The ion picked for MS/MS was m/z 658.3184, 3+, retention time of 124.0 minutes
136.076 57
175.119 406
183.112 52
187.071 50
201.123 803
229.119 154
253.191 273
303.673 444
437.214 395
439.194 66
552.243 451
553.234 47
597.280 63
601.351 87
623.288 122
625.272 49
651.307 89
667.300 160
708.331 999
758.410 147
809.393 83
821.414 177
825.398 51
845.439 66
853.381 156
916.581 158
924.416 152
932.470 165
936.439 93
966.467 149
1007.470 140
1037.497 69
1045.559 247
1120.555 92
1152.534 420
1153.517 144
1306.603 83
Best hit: DLDSVHWLADIGVDFDR (0.99)
PTMs: none; Formula: C88H129N23O29; Theoretical neutral mass: 1971.9327 Da; Error: +0.4 ppm; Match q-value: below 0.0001; Protein: Urocanate reductase (urdA, Q8DW88); Location: 442-458; Taxon: Streptococcus mutans; Precursor neutral mass: 1971.933 Da; Residues whose order the peaks leave open: D1-L2, D3-H6, F15-D16
Fragment annotation:
y1 175.119
y3 437.214
y4 552.243
y5 651.307
y6 708.331
y7 821.414
y8 936.439
y9 1007.470
y10 1120.555
b2 229.119
b6 667.300
b7 853.381
b8 966.467
b9 1037.497
b10 1152.534
a2 201.123
internal AD 187.071
internal DSVH 439.194

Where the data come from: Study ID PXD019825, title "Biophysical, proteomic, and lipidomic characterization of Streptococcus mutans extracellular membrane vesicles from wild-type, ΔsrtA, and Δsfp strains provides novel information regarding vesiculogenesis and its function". Sample species: Streptococcus mutans serotype C. Experimental condition: material: cytoplasmic membrane; medium: Terleckyj defined medium; genotype: wild type. The enzyme used for digestion was trypsin. The measurements were made on Q Exactive HF.